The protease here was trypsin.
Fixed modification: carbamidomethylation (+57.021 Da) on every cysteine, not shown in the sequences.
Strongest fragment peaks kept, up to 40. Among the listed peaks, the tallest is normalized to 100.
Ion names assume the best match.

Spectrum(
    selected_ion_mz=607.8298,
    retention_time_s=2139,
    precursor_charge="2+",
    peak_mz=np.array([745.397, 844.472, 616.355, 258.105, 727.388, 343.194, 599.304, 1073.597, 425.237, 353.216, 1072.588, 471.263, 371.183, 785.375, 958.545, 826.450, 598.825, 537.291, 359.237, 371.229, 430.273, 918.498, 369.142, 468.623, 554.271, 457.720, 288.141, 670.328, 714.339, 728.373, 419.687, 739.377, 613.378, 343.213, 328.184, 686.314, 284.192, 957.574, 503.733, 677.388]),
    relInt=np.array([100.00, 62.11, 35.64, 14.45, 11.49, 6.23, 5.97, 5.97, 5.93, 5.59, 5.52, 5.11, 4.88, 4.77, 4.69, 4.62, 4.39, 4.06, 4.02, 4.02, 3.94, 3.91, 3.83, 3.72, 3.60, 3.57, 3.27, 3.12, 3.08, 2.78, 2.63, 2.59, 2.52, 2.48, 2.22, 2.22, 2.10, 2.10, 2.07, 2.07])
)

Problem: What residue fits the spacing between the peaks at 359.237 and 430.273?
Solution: The interval measures 71.036 and matches alanine (A), residue mass 71.037.

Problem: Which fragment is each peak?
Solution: 359.237 [y3 +AIR], 430.273 [y4 +A], 616.355 [y5 +W], 745.397 [y6 +E], 844.472 [y7 +V], 1072.588 [y9 +DL], 258.105 [b3 +AAD], 599.304 [b6 +LVE], 785.375 [b7 +W], 727.388 [y6-18], 728.373 [y6-17], 826.450 [y7-18], 598.825 [p-18^2+], 328.184 [int(DLV)], 1073.597 [y9 isotope]

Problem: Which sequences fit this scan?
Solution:
  AADLVEWAAIR (confidence 0.99)